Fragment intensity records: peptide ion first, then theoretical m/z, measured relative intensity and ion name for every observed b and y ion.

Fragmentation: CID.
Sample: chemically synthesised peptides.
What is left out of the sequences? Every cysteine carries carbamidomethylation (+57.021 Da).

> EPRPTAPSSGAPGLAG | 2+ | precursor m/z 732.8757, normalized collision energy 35
mz:383.2037, abundance:29, ion:b3
mz:414.2347, abundance:1000, ion:y5
mz:485.2718, abundance:44, ion:y6
mz:526.2620, abundance:29, ion:b11(2+)
mz:542.2933, abundance:162, ion:y7
mz:574.7884, abundance:29, ion:b12(2+)
mz:581.3042, abundance:29, ion:b5
mz:603.2991, abundance:44, ion:b13(2+)
mz:619.8280, abundance:29, ion:y14(2+)
mz:629.3253, abundance:59, ion:y8
mz:652.3413, abundance:279, ion:b6
mz:659.8411, abundance:809, ion:b14(2+)
mz:668.3544, abundance:118, ion:y15(2+)
mz:695.3597, abundance:971, ion:b15(2+)
mz:716.3574, abundance:44, ion:y9
mz:813.4101, abundance:735, ion:y10
mz:884.4472, abundance:74, ion:y11
mz:923.4581, abundance:59, ion:b9
mz:980.4796, abundance:29, ion:b10
mz:1051.5167, abundance:676, ion:b11
mz:1082.5476, abundance:44, ion:y13
mz:1205.5909, abundance:15, ion:b13

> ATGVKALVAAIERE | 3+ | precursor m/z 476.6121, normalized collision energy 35
mz:148.0604, abundance:30, ion:y1
mz:173.0921, abundance:30, ion:b2
mz:273.6477, abundance:200, ion:y4(2+)
mz:304.1616, abundance:120, ion:y2
mz:309.1663, abundance:250, ion:y5(2+)
mz:321.2027, abundance:10, ion:b7(2+)
mz:329.1819, abundance:60, ion:b4
mz:344.6848, abundance:460, ion:y6(2+)
mz:370.7369, abundance:110, ion:b8(2+)
mz:394.2191, abundance:50, ion:y7(2+)
mz:406.2554, abundance:610, ion:b9(2+)
mz:433.2041, abundance:1000, ion:y3
mz:441.7740, abundance:750, ion:b10(2+)
mz:457.2769, abundance:30, ion:b5
mz:498.3160, abundance:610, ion:b11(2+)
mz:528.3140, abundance:30, ion:b6
mz:546.2882, abundance:970, ion:y4
mz:550.3271, abundance:10, ion:y10(2+)
mz:562.8373, abundance:80, ion:b12(2+)
mz:599.8613, abundance:20, ion:y11(2+)
mz:617.3253, abundance:490, ion:y5
mz:628.3721, abundance:300, ion:y12(2+)
mz:640.8879, abundance:290, ion:b13(2+)
mz:641.3981, abundance:520, ion:b7
mz:678.8959, abundance:10, ion:y13(2+)
mz:688.3624, abundance:210, ion:y6
mz:740.4665, abundance:370, ion:b8
mz:811.5036, abundance:230, ion:b9
mz:882.5407, abundance:280, ion:b10

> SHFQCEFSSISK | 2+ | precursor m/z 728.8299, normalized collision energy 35
mz:225.0982, abundance:210, ion:b2
mz:234.1448, abundance:60, ion:y2
mz:347.2289, abundance:20, ion:y3
mz:372.1666, abundance:220, ion:b3
mz:434.2609, abundance:50, ion:y4
mz:468.6871, abundance:20, ion:b7(2+)
mz:500.2252, abundance:90, ion:b4
mz:521.2930, abundance:100, ion:y5
mz:616.7844, abundance:30, ion:y10(2+)
mz:655.7772, abundance:30, ion:b11(2+)
mz:660.2559, abundance:50, ion:b5
mz:668.3614, abundance:100, ion:y6
mz:685.3139, abundance:190, ion:y11(2+)
mz:789.2985, abundance:60, ion:b6
mz:797.4039, abundance:80, ion:y7
mz:936.3669, abundance:80, ion:b7
mz:957.4346, abundance:280, ion:y8
mz:1023.3989, abundance:50, ion:b8
mz:1085.4932, abundance:350, ion:y9
mz:1110.4309, abundance:50, ion:b9
mz:1223.5150, abundance:90, ion:b10
mz:1232.5616, abundance:1000, ion:y10
mz:1310.5470, abundance:60, ion:b11

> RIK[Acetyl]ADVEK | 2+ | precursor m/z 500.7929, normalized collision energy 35
mz:147.1128, abundance:70, ion:y1
mz:276.1554, abundance:80, ion:y2
mz:313.6847, abundance:20, ion:b5(2+)
mz:375.2238, abundance:510, ion:y3
mz:427.7402, abundance:30, ion:b7(2+)
mz:440.2980, abundance:50, ion:b3
mz:490.2508, abundance:30, ion:y4
mz:511.3351, abundance:40, ion:b4
mz:561.2878, abundance:20, ion:y5
mz:626.3621, abundance:1000, ion:b5
mz:725.4304, abundance:380, ion:b6
mz:731.3934, abundance:10, ion:y6
mz:844.4775, abundance:20, ion:y7
mz:854.4730, abundance:680, ion:b7